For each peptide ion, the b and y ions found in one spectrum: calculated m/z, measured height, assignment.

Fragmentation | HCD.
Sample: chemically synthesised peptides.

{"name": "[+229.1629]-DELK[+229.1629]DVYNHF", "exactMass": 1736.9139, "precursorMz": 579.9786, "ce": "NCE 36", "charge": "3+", "mass_to_charge": [166.086,303.145,345.197,417.188,472.794,474.240,530.308,579.842,587.324,661.374,718.395,1059.609,1158.677], "intensity": [3,16,6,3,6,7,100,51,3,44,88,3,1], "annotation": ["y1","y2","b1","y3","b4²⁺","b2","b5²⁺","b6²⁺","b3","b7²⁺","b8²⁺","b5","b6"]}

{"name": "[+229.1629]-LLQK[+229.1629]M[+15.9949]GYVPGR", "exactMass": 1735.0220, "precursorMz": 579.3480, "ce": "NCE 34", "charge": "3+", "mass_to_charge": [175.119,232.140,329.193,343.254,428.262,456.338,471.331,576.823,584.397,591.325,648.346,654.891,697.395,704.425,781.462,795.382], "intensity": [100,6,85,74,15,35,63,11,25,9,35,40,17,40,11,3], "annotation": ["y1","y2","y3","b1","y4","b2","b4²⁺","y8²⁺","b3","y5","y6","b7²⁺","y10²⁺","b8²⁺","b10²⁺","y7"]}

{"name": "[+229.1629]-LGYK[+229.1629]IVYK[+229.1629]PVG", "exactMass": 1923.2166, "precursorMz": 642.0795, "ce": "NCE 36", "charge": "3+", "mass_to_charge": [272.160,343.254,400.276,460.802,517.344,563.339,566.878,629.418,648.410,681.450,762.981,791.492,792.482,827.039,891.550,1004.634,1033.681,1132.749,1295.813], "intensity": [60,65,23,62,98,15,100,38,63,20,12,69,71,14,43,17,11,14,9], "annotation": ["y3","b1","b2","b4²⁺","b5²⁺","b3","b6²⁺","y4","b7²⁺","y8²⁺","y9²⁺","y10²⁺","y5","b8²⁺","y6","y7","b5","b6","b7"]}

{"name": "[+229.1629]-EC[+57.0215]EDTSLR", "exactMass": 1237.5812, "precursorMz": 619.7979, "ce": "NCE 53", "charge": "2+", "mass_to_charge": [175.119,288.203,359.213,375.235,476.283,519.243,591.310,648.286,720.352,763.313,864.361,880.383], "intensity": [100,9,36,8,33,26,5,12,1,31,3,2], "annotation": ["y1","y2","b1","y3","y4","b2","y5","b3","y6","b4","b5","y7"]}

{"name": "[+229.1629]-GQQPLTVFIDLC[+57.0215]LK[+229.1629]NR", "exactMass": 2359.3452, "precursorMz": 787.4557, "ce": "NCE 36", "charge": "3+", "mass_to_charge": [175.119,287.192,289.162,323.714,380.256,415.250,460.271,516.813,543.309,574.326,630.868,640.362,646.420,704.403,753.446,753.937,759.504,804.461,854.493,909.529,919.534,953.562,973.558,1032.619,1036.603,1037.588,1093.624,1100.630,1147.646,1213.714,1260.730,1328.741,1407.798,1506.866,1607.914,1818.051], "intensity": [26,11,5,2,3,24,4,100,85,6,9,2,6,12,17,6,9,7,26,30,18,25,8,18,4,4,13,14,27,4,16,22,18,8,7,5], "annotation": ["y1","b1","y2","y3²⁺","y4²⁺","b2","y5²⁺","y6²⁺","b3","y7²⁺","y8²⁺","b4","y3","y9²⁺","b5","y10²⁺","y4","y11²⁺","b6","y13²⁺","y5","b7","y14²⁺","y6","b14²⁺","y15²⁺","b15²⁺","b8","y7","b9","y8","b10","y9","y10","y11","y13"]}

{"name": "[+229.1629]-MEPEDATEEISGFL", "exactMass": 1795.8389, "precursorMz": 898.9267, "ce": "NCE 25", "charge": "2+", "mass_to_charge": [132.102,279.170,336.192,423.224,490.253,536.308,716.349,831.376,902.413,1003.460,1132.503,1261.546,1374.630,1461.662,1518.683], "intensity": [1,28,5,15,15,8,9,19,47,44,41,100,44,13,20], "annotation": ["y1","y2","y3","y4","b2","y5","b4","b5","b6","b7","b8","b9","b10","b11","b12"]}